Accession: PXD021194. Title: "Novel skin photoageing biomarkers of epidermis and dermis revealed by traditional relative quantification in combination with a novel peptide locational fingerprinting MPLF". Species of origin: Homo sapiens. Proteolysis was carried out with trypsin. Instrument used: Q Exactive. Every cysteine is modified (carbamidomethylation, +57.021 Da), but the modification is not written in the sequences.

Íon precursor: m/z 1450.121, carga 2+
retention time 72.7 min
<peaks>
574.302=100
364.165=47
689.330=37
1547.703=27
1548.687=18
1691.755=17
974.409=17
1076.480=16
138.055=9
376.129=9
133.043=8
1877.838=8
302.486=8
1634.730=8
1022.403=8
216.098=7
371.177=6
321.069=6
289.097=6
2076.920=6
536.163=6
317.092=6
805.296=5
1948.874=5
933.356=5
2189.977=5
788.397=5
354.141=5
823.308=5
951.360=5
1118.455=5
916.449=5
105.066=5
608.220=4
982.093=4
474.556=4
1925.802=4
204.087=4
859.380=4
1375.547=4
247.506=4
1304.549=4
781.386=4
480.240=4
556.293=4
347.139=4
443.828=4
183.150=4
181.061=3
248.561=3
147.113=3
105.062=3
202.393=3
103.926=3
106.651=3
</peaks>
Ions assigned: {"147.113": "y1", "364.165": "y3", "574.302": "y5", "689.330": "y6", "788.397": "y7", "916.449": "y8", "1076.480": "y9", "1547.703": "y13", "1634.730": "y14", "1691.755": "y15", "1877.838": "y16", "1948.874": "y17", "2076.920": "y19", "216.098": "b2", "376.129": "b3", "536.163": "b4", "823.308": "b7", "951.360": "b9", "1022.403": "b10", "347.139": "y3-NH3", "805.296": "b7-H2O", "933.356": "b9-H2O", "289.097": "internal QC", "321.069": "internal CC", "371.177": "internal PIC", "133.043": "imm C(cam)"}
Interpretation: SQCCSSLGAAWGSPCTLCQVDPICGK (99%)
Formula: C117H187N35O41S5 | Theoretical neutral mass: 2898.2227 Da | Taxon: Homo sapiens